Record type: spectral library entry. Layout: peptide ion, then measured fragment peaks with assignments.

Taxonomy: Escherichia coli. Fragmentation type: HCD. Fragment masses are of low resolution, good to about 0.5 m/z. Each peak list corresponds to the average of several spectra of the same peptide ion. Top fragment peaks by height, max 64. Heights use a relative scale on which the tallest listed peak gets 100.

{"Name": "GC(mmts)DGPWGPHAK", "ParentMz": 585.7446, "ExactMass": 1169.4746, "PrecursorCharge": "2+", "mass": [127.04,129.15,130.11,131.05,136.12,147.15,155.08,159.03,179.07,206.98,218.11,223.10,235.10,242.08,244.11,265.00,270.12,274.08,299.12,322.05,339.71,341.26,355.19,363.19,378.99,396.77,422.27,423.17,425.27,452.25,473.90,482.71,497.37,509.28,510.18,513.23,548.75,557.42,568.37,576.57,616.30,646.40,662.38,695.37,696.30,703.39,719.31,792.43,793.41,809.52,843.53,849.48,919.48,925.32,926.42,927.52,946.49,953.25,964.47,965.47,984.48,996.46,1024.36,1032.63], "int": [15.3,13.1,17.8,30.1,11.7,26.1,11.1,12.9,44.2,25.7,28.1,7.2,14.5,15.9,8.3,8.0,9.1,9.9,11.8,23.2,8.4,8.2,19.8,11.7,13.0,55.1,21.4,10.2,40.3,40.2,10.9,18.7,7.7,100.0,7.9,8.5,9.7,30.2,11.8,18.3,9.0,9.5,8.8,54.4,8.1,7.2,8.2,77.2,14.6,11.3,13.6,75.4,11.7,8.6,8.9,10.6,7.7,20.1,50.3,9.3,10.7,7.1,9.3,8.2], "label": ["","y1-H2O","y1-NH3","","","y1","","Imm-W","a2","b2","y2","","","","","","","","","b3","","","y3","","b4","y7²⁺","","","y8²⁺","y4","","y9²⁺","","y5","y5+i","","","y10²⁺","","","","","","y6","y6+i","","b7","y7","y7+i","","","y8","","a9","","","y9-H2O","b9","y9","y9+i","","a10","b10",""]}
Match probability: 99%

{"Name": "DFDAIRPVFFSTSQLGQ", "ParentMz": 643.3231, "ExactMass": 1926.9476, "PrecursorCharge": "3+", "mass": [204.12,216.14,217.13,233.12,235.18,236.20,263.11,299.17,300.15,317.22,368.27,378.16,404.45,405.38,421.30,449.24,473.78,517.34,518.19,531.43,550.28,551.34,595.41,605.00,639.58,652.39,663.46,718.41,719.43,720.38,732.59,733.54,808.46,809.51,834.10,852.14,877.48,878.50,886.45,914.47,915.57,916.51,946.58,947.60,1015.56,1033.54,1034.55,1061.50,1062.58,1063.54,1135.63,1180.57,1181.61,1208.65,1209.62,1210.63,1277.69,1278.65,1295.60,1296.57,1336.68,1337.69,1349.69,1350.69], "int": [54.8,13.3,7.3,7.9,100.0,12.3,23.8,7.3,7.2,18.5,6.2,20.4,9.4,6.6,6.5,16.0,6.9,9.8,6.6,9.1,8.3,7.2,11.0,12.4,9.3,8.3,14.7,17.8,7.6,6.4,7.7,10.4,13.1,13.8,8.8,9.0,8.3,8.0,9.2,28.9,11.7,6.5,10.1,8.8,6.5,18.6,11.2,55.3,34.0,10.3,6.5,8.9,9.7,27.9,20.1,8.4,10.5,9.2,10.8,9.9,18.2,11.8,8.3,8.1], "label": ["y2","","","","a2","","b2","y3-H2O","","y3","","b3","","","","b4","","","","b9²⁺","","","","b10²⁺","b11-H2O²⁺","","","b6","b6+i","","","b13-H2O²⁺","","","","","","","","b8","b8+i","","","","","","","b9","b9+i","","","","","b10","b10+i","","b11-H2O","b11-H2O+i","b11","b11+i","","","y12-NH3","y12-NH3+i"]}
Match probability: 99%

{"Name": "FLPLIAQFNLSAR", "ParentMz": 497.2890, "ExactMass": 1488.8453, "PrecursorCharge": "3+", "mass": [200.22,211.20,212.07,233.20,246.08,261.26,311.09,313.76,324.30,331.64,333.17,334.36,337.25,341.25,359.51,374.57,391.22,395.27,400.98,404.17,407.76,412.22,429.36,437.13,443.29,446.26,447.41,454.10,470.34,471.32,503.97,505.13,507.42,523.25,524.07,543.40,544.28,558.50,560.34,561.17,571.23,607.40,613.62,615.63,626.68,636.95,667.22,686.75,690.44,691.39,707.45,708.32,784.43,835.40,836.81,881.24,889.41,906.48,907.43,1002.50,1019.54,1020.52,1132.87,1133.80], "int": [14.9,100.0,18.6,73.9,15.7,22.8,19.0,16.5,34.0,15.9,56.3,15.1,15.3,13.8,13.3,22.7,16.2,37.5,19.9,14.8,16.1,14.2,18.7,25.4,19.0,38.2,17.1,14.9,13.1,19.2,33.6,13.7,16.2,27.5,31.5,20.5,21.3,30.2,56.3,22.9,16.3,22.2,18.9,22.4,17.3,14.0,13.5,15.9,47.6,16.3,79.6,24.4,13.1,35.5,19.8,15.6,36.1,91.6,42.0,17.1,48.7,21.6,15.0,19.1], "label": ["","","","a2","y2","b2","","","","","y3","","","","","","","","","","","","","","a4","y4","","","","b4","","","","b9²⁺","","","","","y5","y5+i","","","","y11²⁺","","","","","","","y6","y6+i","","y7","","","","y8","y8+i","y9-NH3","y9","y9+i","",""]}
Match probability: 99%